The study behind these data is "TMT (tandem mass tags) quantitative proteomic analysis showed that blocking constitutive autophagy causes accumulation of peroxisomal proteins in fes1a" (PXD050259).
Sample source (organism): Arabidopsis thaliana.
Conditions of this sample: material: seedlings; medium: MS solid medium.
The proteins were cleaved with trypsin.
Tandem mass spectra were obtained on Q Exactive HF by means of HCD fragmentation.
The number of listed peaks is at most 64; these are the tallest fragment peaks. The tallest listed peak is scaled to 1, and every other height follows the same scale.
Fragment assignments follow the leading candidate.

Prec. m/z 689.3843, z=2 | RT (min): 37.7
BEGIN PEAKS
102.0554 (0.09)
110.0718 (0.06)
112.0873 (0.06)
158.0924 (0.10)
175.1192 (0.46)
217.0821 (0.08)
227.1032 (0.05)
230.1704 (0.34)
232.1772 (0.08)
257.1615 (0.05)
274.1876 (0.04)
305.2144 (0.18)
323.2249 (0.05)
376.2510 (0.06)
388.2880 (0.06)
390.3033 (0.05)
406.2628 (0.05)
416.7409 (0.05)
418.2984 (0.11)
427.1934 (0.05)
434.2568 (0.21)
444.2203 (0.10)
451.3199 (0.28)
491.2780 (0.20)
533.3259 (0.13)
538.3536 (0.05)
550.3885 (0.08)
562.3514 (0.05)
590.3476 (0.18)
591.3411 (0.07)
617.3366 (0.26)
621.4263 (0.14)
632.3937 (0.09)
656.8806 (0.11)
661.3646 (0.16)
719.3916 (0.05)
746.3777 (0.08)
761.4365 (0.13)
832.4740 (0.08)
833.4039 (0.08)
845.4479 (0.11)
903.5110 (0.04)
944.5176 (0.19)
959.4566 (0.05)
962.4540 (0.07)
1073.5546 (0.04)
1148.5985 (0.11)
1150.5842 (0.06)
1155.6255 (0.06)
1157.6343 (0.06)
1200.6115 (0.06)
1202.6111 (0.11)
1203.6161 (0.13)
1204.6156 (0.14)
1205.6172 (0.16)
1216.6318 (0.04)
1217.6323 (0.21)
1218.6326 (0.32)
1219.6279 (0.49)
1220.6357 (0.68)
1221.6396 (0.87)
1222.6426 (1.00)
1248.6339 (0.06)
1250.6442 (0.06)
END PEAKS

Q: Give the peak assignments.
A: y1 +R at 175.1192 | y2 +V at 274.1876 | y7 at 617.3366 | y8 +E at 746.3777 | y9 +V at 845.4479 | y10 +V at 944.5176 | b1 +[TMTpro]-E at 434.2568 | b2 +V at 533.3259 | b3 +V at 632.3937 | b4 +E at 761.4365 | b5 +A at 832.4740 | b6 +A at 903.5110 | y1-NH3 at 158.0924 | y2-NH3 at 257.1615 | a1 at 406.2628 | immonium E at 102.0554 | immonium R-NH3 at 112.0873 | cleaved tag at 305.2144

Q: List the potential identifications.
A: [TMTpro]-EVVEAAGGSVR
Match confidence: 99%

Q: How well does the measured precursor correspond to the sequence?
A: Error -3.2 ppm vs. calculated m/z 689.3865.